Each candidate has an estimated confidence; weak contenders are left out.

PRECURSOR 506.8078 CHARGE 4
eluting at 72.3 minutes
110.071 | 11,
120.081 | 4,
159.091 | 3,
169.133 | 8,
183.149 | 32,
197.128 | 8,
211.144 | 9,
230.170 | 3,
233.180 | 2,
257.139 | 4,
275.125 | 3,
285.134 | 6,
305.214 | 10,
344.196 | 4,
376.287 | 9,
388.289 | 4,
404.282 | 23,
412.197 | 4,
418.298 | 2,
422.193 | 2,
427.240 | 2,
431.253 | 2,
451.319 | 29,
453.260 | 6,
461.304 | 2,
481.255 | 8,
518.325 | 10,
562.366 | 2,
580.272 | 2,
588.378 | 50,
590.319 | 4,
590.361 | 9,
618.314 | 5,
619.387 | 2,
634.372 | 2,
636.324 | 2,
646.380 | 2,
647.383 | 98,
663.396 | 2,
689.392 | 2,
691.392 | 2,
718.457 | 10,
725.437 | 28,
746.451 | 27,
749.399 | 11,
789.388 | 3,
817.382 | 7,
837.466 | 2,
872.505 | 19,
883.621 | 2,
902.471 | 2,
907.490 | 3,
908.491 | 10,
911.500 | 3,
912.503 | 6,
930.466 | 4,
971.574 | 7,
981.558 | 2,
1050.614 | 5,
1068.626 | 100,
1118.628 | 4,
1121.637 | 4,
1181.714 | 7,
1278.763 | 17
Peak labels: 451.319 (y1+ +K[+304.2071]), 588.378 (y2+ +H), 725.437 (y3+ +H), 872.505 (y4+ +F), 971.574 (y5+ +V), 1068.626 (y6+ +P), 1181.714 (y7+ +I), 1278.763 (y8+ +P), 404.282 (b1+ +[+304.2071]-V), 590.361 (b2+ +W), 647.383 (b3+ +G), 746.451 (b4+ +V), 376.287 (a1+), 562.366 (a2+), 619.387 (a3+), 718.457 (a4+), 169.133 (internal VP-CO), 183.149 (internal PI-CO), 197.128 (internal VP), 211.144 (internal PI), 257.139 (internal FH-CO), 275.125 (internal HH), 285.134 (internal FH), 344.196 (internal PVF), 422.193 (internal FHH), 481.255 (internal PVFH), 618.314 (internal PVFHH), 691.392 (internal PIPVFH), 110.071 (imm H), 120.081 (imm F), 159.091 (imm W), 305.214 (whole tag)
Rank 1: [+304.2071]-VWGVPIPVFHHK[+304.2071]
Estimated confidence: high, 99%
Elemental formula: C87[13C]14H152N20[15N]4O19 | Calculated mass: 2023.2017 Da | Mass error: +0.2 ppm | Bond coverage: 11 of 11 | Order not shown by the fragments: none

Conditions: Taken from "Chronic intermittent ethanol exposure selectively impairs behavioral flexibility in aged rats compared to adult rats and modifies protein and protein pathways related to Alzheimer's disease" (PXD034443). This sample is of Rattus norvegicus origin. Sample details: material: hippocampus; time: aged (70 weeks old at start); tmt mix: ethanol gavage and water gavage rats; fraction: 17. Proteolysis: trypsin. The measurements were made on Q Exactive HF.